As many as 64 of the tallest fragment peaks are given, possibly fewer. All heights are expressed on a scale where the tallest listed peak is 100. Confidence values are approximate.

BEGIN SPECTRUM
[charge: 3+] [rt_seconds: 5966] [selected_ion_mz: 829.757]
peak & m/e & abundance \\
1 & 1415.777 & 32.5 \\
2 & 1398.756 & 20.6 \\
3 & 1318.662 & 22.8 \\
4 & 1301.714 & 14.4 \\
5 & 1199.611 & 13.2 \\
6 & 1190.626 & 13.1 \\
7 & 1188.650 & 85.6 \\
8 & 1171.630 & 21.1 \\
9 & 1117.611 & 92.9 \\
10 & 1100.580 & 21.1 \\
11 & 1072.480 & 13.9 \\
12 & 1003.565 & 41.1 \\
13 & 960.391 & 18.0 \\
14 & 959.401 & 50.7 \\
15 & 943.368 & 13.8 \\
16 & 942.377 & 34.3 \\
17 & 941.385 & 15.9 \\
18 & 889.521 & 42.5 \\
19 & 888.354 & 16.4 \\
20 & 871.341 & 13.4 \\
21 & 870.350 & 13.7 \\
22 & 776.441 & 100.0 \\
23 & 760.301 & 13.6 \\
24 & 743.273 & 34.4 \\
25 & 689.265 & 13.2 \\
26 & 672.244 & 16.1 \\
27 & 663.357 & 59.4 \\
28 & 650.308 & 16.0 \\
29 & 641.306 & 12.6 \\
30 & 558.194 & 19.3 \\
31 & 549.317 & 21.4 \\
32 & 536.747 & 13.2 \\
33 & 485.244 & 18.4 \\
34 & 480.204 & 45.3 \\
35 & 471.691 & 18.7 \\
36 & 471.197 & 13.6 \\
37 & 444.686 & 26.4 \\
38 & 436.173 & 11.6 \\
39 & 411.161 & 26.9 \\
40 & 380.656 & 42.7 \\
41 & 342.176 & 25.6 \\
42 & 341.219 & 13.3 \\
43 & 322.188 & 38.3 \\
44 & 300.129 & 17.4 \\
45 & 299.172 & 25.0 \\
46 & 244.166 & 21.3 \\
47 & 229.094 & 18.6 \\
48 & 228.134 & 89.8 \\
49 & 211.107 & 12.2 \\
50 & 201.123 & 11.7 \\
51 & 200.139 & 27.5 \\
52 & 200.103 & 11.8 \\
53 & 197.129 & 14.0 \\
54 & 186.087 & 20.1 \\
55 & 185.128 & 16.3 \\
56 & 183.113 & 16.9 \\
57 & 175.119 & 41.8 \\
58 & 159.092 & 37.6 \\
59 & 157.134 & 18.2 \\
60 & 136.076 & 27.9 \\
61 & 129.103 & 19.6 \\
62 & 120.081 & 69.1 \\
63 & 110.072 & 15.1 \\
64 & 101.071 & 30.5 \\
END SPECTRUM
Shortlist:
- QGGGQM[+15.9949]NAQAINLANNLLNNLFR, 0.99
PTMs: oxidation on M6 | Theoretical neutral mass: 2486.2448 Da | Intensity explained: 73% | Bond coverage: 17 of 22
Labelled peaks:
101.071 a1
120.081 imm(F)
157.134 int AI-CO
175.119 y1
185.128 int AI
186.087 b2
200.103 int AQ
200.139 int IN-CO
228.134 int IN
229.094 int NN
299.172 int AIN
300.129 b4
322.188 y2
341.219 int INL
342.176 int NNL
411.161 b5-NH3
549.317 y4
558.194 b6-NH3
663.357 y5
672.244 b7-NH3
689.265 b7
743.273 b8-NH3
760.301 b8
776.441 y6
870.350 b9-H2O
871.341 b9-NH3
888.354 b9
889.521 y7
941.385 b10-H2O
942.377 b10-NH3
959.401 b10
1003.565 y8
1072.480 b11
1100.580 y9-NH3
1117.611 y9
1171.630 y10-NH3
1188.650 y10
1301.714 y11
1398.756 y12-NH3
1415.777 y12

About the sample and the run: The sample derives from Drosophila melanogaster. Digestion protease: trypsin. Measured on Q Exactive (HCD).